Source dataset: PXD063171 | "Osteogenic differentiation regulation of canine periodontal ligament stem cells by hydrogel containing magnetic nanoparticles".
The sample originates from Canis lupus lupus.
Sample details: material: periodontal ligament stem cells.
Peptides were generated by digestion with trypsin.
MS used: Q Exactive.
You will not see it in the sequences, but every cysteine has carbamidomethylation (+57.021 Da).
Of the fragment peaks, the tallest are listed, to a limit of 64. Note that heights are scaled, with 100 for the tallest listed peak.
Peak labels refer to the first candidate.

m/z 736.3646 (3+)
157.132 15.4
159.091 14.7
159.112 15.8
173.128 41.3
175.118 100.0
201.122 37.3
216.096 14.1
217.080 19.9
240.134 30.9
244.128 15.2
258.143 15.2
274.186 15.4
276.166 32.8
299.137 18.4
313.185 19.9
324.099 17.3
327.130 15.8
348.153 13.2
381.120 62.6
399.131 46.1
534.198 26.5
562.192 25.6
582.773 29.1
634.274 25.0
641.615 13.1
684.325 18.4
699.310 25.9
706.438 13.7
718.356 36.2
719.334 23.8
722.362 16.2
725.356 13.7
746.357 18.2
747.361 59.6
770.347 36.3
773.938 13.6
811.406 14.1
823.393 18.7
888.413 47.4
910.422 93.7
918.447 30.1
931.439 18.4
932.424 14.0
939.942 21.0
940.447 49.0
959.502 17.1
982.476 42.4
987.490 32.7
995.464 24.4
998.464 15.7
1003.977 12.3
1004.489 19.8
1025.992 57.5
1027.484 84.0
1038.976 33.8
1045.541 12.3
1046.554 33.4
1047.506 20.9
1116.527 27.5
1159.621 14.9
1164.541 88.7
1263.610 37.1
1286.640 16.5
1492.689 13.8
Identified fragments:
175.118  y1 +R
699.310  y5
770.347  y6 +A
940.447  y8 +GL
1027.484  y9 +S
1164.541  y10 +H
582.773  y10++
1263.610  y11 +V
746.357  y13++ +DI
939.942  y16++ +SEK[Carbamyl]
1003.977  y18++ +GA
201.122  b2 +IS
258.143  b3 +G
823.393  y14-NH3++
931.439  y16-NH3++
995.464  y18-NH3++
1038.976  y19-NH3++
240.134  b3-H2O
173.128  a2
216.096  internal SGA
Top candidate: ISGASEK[Carbamyl]DIVHSGLAYTMER (confidence 80%) or [Carbamyl]-ISGASEKDIVHSGLAYTMER (confidence 5%)
Protein match: Glutamate dehydrogenase 1, mitochondrial (GLUD1, A0A8C0S8K7); Taxon: Canis lupus; Observed mass: 2206.072 Da